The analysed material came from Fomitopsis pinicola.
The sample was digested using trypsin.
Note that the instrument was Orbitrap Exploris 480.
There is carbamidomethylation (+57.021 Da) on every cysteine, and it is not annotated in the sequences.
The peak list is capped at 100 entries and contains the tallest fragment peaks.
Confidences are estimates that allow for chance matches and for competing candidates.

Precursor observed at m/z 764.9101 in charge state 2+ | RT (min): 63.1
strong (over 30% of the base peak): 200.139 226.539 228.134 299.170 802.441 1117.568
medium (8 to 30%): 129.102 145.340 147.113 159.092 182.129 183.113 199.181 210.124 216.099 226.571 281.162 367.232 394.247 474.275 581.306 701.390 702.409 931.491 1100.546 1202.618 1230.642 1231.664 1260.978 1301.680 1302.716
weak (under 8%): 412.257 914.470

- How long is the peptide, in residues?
  14 residues long.

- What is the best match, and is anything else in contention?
  1. QVAIWETGGLNNVK | very high, 99%

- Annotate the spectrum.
    129.102 y1-H2O
  147.113 y1
  159.092 immonium W
  200.139 a2
  210.124 b2-H2O
  216.099 int(TGG)
  228.134 b2
  281.162 b3-H2O
  299.170 b3
  394.247 b4-H2O
  412.257 b4
  474.275 y4
  581.306 b5-NH3
  701.390 y7
  802.441 y8
  914.470 y9-NH3
  931.491 y9
  1100.546 y10-NH3
  1117.568 y10
  1230.642 y11
  1301.680 y12

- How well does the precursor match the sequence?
  Since the calculated m/z is 764.9095, the error works out to +0.7 ppm.

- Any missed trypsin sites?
  There are none.

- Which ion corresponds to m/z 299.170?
  The signal at m/z 299.170 is annotated b3: the first 3 residues (QVA), charge 1+.